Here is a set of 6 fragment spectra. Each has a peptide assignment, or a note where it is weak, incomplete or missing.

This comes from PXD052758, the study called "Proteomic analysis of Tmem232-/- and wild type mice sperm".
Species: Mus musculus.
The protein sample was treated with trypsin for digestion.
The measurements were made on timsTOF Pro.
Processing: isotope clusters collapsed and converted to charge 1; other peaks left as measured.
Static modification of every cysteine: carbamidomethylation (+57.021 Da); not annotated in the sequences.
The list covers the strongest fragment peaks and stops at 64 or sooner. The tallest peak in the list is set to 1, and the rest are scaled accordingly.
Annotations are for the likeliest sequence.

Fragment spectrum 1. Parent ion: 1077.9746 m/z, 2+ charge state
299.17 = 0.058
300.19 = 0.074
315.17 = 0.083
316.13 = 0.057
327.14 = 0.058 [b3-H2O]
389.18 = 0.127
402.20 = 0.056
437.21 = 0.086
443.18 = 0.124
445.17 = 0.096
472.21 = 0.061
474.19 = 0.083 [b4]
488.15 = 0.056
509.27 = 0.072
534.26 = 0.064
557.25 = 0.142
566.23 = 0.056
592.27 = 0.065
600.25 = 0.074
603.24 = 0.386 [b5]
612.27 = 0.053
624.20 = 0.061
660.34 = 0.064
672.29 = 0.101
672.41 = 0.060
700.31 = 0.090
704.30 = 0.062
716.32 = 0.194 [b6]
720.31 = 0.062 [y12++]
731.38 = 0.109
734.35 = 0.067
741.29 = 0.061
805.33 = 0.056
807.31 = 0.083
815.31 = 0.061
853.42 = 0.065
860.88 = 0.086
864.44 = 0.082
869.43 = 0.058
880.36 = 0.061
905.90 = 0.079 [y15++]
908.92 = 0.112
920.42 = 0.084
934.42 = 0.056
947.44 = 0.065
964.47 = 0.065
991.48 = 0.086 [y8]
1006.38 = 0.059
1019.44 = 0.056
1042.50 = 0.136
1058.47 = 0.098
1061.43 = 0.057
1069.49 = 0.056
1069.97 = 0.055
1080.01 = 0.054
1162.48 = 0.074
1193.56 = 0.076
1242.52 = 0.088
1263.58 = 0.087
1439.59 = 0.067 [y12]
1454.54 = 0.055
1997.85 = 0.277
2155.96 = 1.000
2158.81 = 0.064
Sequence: GTWEELCNSSEMENEVLK (prob. 90%)
PTMs: only the fixed ones; Mass error: +4.7 ppm; Bond coverage: 5 of 17; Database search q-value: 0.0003; Protein match: Fatty acid CoA ligase Acsl3 (Acsl3, Q9CZW4)

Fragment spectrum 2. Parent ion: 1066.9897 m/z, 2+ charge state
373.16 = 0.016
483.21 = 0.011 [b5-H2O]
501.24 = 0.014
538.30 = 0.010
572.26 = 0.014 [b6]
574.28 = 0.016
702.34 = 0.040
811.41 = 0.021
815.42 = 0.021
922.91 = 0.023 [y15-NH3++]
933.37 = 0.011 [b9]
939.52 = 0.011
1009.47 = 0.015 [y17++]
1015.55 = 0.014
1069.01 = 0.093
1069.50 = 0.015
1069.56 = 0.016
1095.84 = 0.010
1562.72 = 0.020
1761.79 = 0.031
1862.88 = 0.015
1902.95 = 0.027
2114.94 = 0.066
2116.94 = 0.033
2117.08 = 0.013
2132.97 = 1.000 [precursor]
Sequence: DGVTQAMDDFDKNQFVFR (prob. 60%)

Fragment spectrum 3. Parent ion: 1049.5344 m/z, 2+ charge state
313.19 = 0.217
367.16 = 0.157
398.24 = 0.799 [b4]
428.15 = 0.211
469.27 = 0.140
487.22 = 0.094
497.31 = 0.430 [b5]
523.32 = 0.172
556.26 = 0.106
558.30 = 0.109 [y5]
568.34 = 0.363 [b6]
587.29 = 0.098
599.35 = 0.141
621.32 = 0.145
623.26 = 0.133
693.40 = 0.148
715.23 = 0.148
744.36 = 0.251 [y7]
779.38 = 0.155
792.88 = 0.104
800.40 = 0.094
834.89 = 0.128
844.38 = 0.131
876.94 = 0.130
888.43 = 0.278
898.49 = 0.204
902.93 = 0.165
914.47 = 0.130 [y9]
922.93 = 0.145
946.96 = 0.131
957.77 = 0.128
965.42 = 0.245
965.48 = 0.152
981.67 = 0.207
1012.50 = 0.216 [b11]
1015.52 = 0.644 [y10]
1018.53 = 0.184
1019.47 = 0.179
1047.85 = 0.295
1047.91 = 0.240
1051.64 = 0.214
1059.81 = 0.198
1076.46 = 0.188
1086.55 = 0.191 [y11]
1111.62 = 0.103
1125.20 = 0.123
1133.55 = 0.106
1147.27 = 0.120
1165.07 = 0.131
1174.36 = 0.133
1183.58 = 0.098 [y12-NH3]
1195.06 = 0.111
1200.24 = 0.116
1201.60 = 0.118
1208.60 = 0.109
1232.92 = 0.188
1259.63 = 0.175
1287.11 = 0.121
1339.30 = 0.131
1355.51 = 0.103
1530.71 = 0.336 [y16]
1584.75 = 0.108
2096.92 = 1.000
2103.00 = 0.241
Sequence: NVALVAGDTGNATGLGEQGPTR (prob. 90%)
PTMs: none; Mass error: +4.4 ppm; Bond coverage: 8 of 21; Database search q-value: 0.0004

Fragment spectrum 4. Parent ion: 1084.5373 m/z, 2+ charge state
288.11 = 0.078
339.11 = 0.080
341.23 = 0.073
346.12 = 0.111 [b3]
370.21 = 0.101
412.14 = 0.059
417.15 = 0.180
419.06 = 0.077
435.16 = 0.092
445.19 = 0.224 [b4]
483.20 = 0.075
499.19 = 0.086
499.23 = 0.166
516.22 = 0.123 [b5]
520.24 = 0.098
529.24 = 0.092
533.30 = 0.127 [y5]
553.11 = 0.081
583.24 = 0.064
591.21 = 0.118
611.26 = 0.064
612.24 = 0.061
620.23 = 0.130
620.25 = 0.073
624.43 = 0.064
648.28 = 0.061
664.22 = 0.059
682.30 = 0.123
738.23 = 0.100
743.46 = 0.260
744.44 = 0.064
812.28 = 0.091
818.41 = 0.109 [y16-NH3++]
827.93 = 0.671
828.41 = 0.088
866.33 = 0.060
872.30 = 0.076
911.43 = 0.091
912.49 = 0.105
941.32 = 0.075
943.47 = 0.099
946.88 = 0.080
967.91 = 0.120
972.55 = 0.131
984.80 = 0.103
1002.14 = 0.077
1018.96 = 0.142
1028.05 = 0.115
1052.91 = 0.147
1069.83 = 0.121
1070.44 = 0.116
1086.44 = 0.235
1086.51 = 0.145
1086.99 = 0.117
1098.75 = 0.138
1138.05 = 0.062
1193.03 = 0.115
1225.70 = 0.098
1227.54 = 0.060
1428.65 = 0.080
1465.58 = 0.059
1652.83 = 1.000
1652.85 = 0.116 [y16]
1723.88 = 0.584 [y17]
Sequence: SEEVAPGPCAQAVEPIGLSTR (prob. 60%)

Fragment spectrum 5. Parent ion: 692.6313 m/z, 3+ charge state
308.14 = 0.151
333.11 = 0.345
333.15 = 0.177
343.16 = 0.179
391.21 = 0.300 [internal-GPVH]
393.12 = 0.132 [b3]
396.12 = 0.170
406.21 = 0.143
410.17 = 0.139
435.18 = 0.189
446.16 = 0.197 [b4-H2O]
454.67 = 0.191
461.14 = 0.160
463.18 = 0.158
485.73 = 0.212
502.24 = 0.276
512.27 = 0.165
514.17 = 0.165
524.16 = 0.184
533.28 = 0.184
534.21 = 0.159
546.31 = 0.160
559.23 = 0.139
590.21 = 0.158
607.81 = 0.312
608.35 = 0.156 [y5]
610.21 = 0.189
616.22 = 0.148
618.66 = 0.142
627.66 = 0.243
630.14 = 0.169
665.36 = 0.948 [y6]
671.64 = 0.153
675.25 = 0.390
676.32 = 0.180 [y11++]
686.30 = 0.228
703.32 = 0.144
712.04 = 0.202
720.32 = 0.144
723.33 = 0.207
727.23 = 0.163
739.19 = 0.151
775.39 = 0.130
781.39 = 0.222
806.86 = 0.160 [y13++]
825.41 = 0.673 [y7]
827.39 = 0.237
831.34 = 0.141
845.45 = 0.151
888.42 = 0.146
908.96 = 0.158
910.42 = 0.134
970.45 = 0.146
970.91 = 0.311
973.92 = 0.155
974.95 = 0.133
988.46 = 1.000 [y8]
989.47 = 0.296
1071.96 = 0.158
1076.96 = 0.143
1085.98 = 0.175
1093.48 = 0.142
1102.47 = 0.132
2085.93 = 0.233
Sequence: MCTACTVTYYCGPVHQK (prob. 90%)
PTMs: only the fixed ones; Mass error: -0.6 ppm; Bond coverage: 7 of 16; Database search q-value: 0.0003; Protein match: Zinc finger, MYND domain containing 12 (Zmynd12, A2BGJ5)

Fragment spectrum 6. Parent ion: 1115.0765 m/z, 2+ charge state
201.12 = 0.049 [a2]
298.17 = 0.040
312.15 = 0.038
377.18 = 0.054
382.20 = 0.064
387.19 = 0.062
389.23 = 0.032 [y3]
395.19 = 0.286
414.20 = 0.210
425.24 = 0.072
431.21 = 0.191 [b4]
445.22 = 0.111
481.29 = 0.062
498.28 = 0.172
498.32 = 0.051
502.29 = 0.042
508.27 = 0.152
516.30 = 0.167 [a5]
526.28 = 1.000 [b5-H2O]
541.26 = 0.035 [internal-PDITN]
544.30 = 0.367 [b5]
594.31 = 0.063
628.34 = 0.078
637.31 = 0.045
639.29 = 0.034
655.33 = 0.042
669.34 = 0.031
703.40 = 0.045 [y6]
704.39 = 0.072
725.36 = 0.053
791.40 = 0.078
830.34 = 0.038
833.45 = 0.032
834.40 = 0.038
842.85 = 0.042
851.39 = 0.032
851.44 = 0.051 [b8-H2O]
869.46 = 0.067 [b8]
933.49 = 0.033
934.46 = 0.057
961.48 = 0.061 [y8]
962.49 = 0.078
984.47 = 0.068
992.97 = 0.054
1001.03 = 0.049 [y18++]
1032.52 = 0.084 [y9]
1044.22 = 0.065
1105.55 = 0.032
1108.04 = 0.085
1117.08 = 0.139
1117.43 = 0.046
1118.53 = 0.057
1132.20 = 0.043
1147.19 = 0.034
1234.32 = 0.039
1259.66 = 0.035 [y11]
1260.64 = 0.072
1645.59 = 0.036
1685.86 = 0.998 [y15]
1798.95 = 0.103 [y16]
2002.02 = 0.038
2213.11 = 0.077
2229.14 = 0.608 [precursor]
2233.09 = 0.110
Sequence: EVTTIPDITNIAEENVTEIK (prob. 90%)
PTMs: none; Mass error: -1.8 ppm; Bond coverage: 9 of 19; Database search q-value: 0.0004; Protein match: Calcium-binding and spermatid-specific protein 1 (Cabs1, Q8C633)